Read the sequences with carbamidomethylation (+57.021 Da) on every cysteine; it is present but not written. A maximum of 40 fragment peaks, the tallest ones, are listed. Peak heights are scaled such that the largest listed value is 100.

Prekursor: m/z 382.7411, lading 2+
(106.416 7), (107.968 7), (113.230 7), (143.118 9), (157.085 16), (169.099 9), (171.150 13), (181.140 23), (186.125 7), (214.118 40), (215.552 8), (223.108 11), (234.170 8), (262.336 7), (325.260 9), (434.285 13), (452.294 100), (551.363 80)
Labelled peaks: y1 (181.14), y4 (452.29), y5 (551.36), b3 (214.12), y4-H2O (434.29), a3 (186.13)
Putative peptide: GGVVGTLR(+6.02)
Confidence: 65%
Also possible: none found
Measured neutral mass: 763.468 Da

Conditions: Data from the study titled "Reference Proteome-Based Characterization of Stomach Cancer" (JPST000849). The material is from Homo sapiens. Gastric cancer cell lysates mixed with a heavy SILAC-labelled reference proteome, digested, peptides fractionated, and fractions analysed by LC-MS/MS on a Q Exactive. Recorded for this sample: strain: SNU-5; material: cells; health: stomach cancer; fraction: fraction 7. The proteins had been digested by trypsin. The mass spectrometer used was Q Exactive, with HCD as the fragmentation method.